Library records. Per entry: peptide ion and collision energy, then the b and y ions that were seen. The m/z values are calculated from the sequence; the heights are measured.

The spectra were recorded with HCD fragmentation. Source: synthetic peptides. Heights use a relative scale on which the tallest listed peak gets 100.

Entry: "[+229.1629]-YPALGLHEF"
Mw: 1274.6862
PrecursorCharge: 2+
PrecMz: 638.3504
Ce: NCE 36
mz: [166.086, 393.234, 432.188, 490.286, 491.290, 555.811, 561.323, 602.293, 674.407, 715.377, 731.429, 844.513, 883.467, 981.572]
intensity: [3, 30, 15, 4, 12, 7, 20, 2, 17, 1, 100, 88, 5, 1]
assignment: ["y1+", "b1+", "y3+", "b2+", "b7++", "b8++", "b3+", "y5+", "b4+", "y6+", "b5+", "b6+", "y8+", "b7+"]

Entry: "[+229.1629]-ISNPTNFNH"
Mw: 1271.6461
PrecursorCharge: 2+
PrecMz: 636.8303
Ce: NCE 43
mz: [156.077, 270.120, 343.254, 417.188, 430.286, 531.231, 544.329, 641.382, 742.430, 856.473, 1003.541, 1117.584]
intensity: [78, 10, 29, 2, 32, 1, 100, 6, 12, 22, 2, 1]
assignment: ["y1+", "y2+", "b1+", "y3+", "b2+", "y4+", "b3+", "b4+", "b5+", "b6+", "b7+", "b8+"]

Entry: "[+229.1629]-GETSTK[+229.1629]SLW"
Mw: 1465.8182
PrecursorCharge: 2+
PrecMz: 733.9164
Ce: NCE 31
mz: [205.097, 287.192, 416.234, 517.282, 531.813, 575.329, 604.314, 631.871, 705.362, 762.471, 863.519, 950.551, 1051.599, 1062.620, 1149.652, 1180.641]
intensity: [3, 10, 29, 12, 33, 67, 13, 100, 12, 11, 10, 14, 17, 3, 2, 5]
assignment: ["y1+", "b1+", "b2+", "b3+", "b6++", "b7++", "b4+", "b8++", "b5+", "y4+", "y5+", "y6+", "y7+", "b6+", "b7+", "y8+"]

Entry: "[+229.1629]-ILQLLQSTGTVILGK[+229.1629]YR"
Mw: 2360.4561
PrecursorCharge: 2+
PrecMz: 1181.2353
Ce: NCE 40
mz: [175.119, 343.254, 456.338, 584.397, 697.481, 752.462, 810.565, 865.546, 938.624, 978.630, 1077.698, 1235.767, 1284.772, 1336.815, 1423.847, 1551.906, 1664.990, 1778.074]
intensity: [15, 77, 57, 100, 48, 10, 23, 7, 13, 9, 6, 15, 4, 10, 20, 17, 12, 6]
assignment: ["y1+", "b1+", "b2+", "b3+", "b4+", "y4+", "b5+", "y5+", "b6+", "y6+", "y7+", "y9+", "b10+", "y10+", "y11+", "y12+", "y13+", "y14+"]

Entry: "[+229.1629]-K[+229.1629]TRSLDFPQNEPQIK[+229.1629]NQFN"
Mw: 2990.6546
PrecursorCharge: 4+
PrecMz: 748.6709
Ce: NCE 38
mz: [133.061, 280.129, 387.245, 422.792, 436.268, 466.308, 468.619, 511.305, 522.850, 549.319, 580.364, 587.428, 592.333, 609.346, 624.684, 653.898, 702.424, 766.453, 823.475, 824.151, 862.165, 879.489, 887.996, 904.852, 936.523, 992.573, 1000.552, 1120.631, 1159.720, 1217.684, 1306.788]
intensity: [9, 8, 22, 1, 11, 1, 17, 21, 2, 20, 100, 1, 15, 6, 1, 36, 8, 32, 28, 4, 3, 20, 26, 1, 1, 6, 4, 2, 5, 9, 1]
assignment: ["y1+", "y2+", "b6+++", "b3++", "b7+++", "b4++", "b8+++", "b9+++", "b5++", "b10+++", "b6++", "b1+", "b11+++", "y8++", "b12+++", "b7++", "b8++", "b9++", "b10++", "b15+++", "b16+++", "y5+", "b11++", "b17+++", "b12++", "y6+", "b13++", "y7+", "b6+", "y8+", "b7+"]

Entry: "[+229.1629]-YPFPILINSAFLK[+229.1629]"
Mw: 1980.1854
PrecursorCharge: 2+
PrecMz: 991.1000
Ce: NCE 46
mz: [376.276, 393.234, 489.360, 490.286, 636.428, 637.355, 707.465, 734.407, 794.497, 847.492, 908.540, 960.576, 1021.624, 1134.708]
intensity: [51, 100, 26, 23, 18, 40, 9, 4, 9, 16, 10, 7, 4, 2]
assignment: ["y1+", "b1+", "y2+", "b2+", "y3+", "b3+", "y4+", "b4+", "y5+", "b5+", "y6+", "b6+", "y7+", "y8+"]

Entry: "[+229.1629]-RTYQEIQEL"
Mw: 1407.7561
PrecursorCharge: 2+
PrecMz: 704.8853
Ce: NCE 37
mz: [132.102, 261.145, 386.271, 389.203, 389.724, 454.245, 487.319, 502.287, 510.787, 574.817, 631.330, 639.338, 650.382, 778.441, 907.484, 1020.568, 1148.626, 1277.669]
intensity: [14, 1, 4, 2, 10, 100, 1, 2, 29, 56, 2, 24, 3, 5, 27, 9, 5, 1]
assignment: ["y1+", "y2+", "b1+", "y3+", "b4++", "b5++", "b2+", "y4+", "b6++", "b7++", "y5+", "b8++", "b3+", "b4+", "b5+", "b6+", "b7+", "b8+"]

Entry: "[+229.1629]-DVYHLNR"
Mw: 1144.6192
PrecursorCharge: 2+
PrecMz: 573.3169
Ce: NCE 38
mz: [175.119, 289.162, 345.197, 372.698, 402.246, 429.240, 444.266, 486.261, 539.305, 607.329, 702.368, 744.388, 801.437, 857.472, 971.515]
intensity: [68, 12, 56, 55, 13, 18, 36, 18, 11, 100, 16, 53, 58, 13, 25]
assignment: ["y1+", "y2+", "b1+", "b4++", "y3+", "b5++", "b2+", "b6++", "y4+", "b3+", "y5+", "b4+", "y6+", "b5+", "b6+"]

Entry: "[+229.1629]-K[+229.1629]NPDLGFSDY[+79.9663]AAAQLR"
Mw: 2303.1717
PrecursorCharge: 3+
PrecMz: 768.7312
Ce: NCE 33
mz: [175.119, 288.203, 294.218, 351.239, 399.766, 416.262, 457.279, 487.299, 513.821, 537.734, 542.332, 558.336, 587.428, 615.866, 629.373, 659.382, 701.471, 716.895, 838.410, 872.403, 873.929, 909.447, 913.551, 944.966, 987.430, 1008.995, 1065.537, 1083.656, 1221.530, 1278.551, 1391.635, 1603.715]
intensity: [17, 6, 4, 17, 2, 6, 100, 6, 19, 2, 20, 5, 3, 15, 5, 5, 5, 16, 4, 9, 3, 3, 3, 3, 4, 2, 2, 1, 3, 5, 6, 1]
assignment: ["y1+", "y2+", "b1++", "b2++", "b3++", "y3+", "b4++", "y4+", "b5++", "y9++", "b6++", "y5+", "b1+", "b7++", "y6+", "b8++", "b2+", "b9++", "b10++", "y7+", "b11++", "b12++", "b4+", "b13++", "y8+", "b14++", "b15++", "b6+", "y10+", "y11+", "y12+", "y14+"]

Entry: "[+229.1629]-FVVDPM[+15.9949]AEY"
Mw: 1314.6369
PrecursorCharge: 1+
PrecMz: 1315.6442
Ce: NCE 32
mz: [377.239, 476.307, 575.375, 626.249, 690.402, 787.455, 934.491, 1134.570]
intensity: [18, 28, 18, 3, 100, 3, 1, 1]
assignment: ["b1+", "b2+", "b3+", "y5+", "b4+", "b5+", "b6+", "b8+"]

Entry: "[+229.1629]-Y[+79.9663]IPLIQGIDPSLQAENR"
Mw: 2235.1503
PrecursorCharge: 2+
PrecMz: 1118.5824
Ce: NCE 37
mz: [175.119, 289.162, 418.204, 473.200, 489.242, 586.284, 617.300, 683.337, 730.384, 796.421, 909.505, 914.469, 1029.496, 1037.563, 1094.585, 1199.601, 1207.669, 1322.696, 1327.660, 1440.744, 1553.828, 1650.881, 1763.965]
intensity: [7, 9, 2, 59, 3, 36, 2, 4, 2, 16, 9, 100, 3, 4, 1, 5, 1, 6, 4, 3, 1, 12, 1]
assignment: ["y1+", "y2+", "y3+", "b1+", "y4+", "b2+", "y5+", "b3+", "y6+", "b4+", "b5+", "y8+", "y9+", "b6+", "b7+", "y11+", "b8+", "b9+", "y12+", "y13+", "y14+", "y15+", "y16+"]

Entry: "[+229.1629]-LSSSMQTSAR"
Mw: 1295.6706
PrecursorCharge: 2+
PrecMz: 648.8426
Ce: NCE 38
mz: [175.119, 246.156, 333.188, 343.254, 430.286, 434.236, 517.318, 604.350, 693.335, 735.391, 780.367, 863.449, 867.399, 954.431, 964.497, 1051.529]
intensity: [100, 7, 10, 39, 19, 7, 9, 53, 10, 43, 9, 39, 28, 77, 15, 13]
assignment: ["y1+", "y2+", "y3+", "b1+", "b2+", "y4+", "b3+", "b4+", "y6+", "b5+", "y7+", "b6+", "y8+", "y9+", "b7+", "b8+"]

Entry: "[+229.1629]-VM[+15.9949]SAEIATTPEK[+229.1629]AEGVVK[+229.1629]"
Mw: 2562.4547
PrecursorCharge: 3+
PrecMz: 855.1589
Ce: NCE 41
mz: [329.239, 376.276, 475.344, 476.274, 563.306, 574.413, 594.889, 631.434, 634.343, 707.937, 758.461, 760.477, 763.386, 808.985, 831.514, 844.503, 876.470, 901.045, 947.507, 965.567, 1001.085, 1048.555, 1188.772, 1414.867, 1515.915]
intensity: [88, 100, 51, 11, 9, 13, 33, 61, 12, 76, 22, 29, 35, 16, 37, 14, 13, 8, 6, 4, 7, 6, 4, 20, 5]
assignment: ["b1+", "y1+", "y2+", "b2+", "b3+", "y3+", "y7++", "y4+", "b4+", "y9++", "y10++", "y5+", "b5+", "y11++", "y6+", "y12++", "b6+", "y13++", "b7+", "y14++", "y15++", "b8+", "y7+", "y9+", "y10+"]

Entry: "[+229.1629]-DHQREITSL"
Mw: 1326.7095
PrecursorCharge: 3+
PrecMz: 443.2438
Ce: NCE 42
mz: [110.071, 132.102, 219.134, 241.632, 305.661, 345.197, 383.712, 448.233, 482.256, 504.775, 555.299, 610.315, 766.416, 895.458]
intensity: [30, 89, 33, 10, 14, 100, 62, 74, 54, 12, 4, 18, 2, 2]
assignment: ["imm(H)", "y1+", "y2+", "b2++", "b3++", "b1+", "b4++", "b5++", "b2+", "b6++", "b7++", "b3+", "b4+", "b5+"]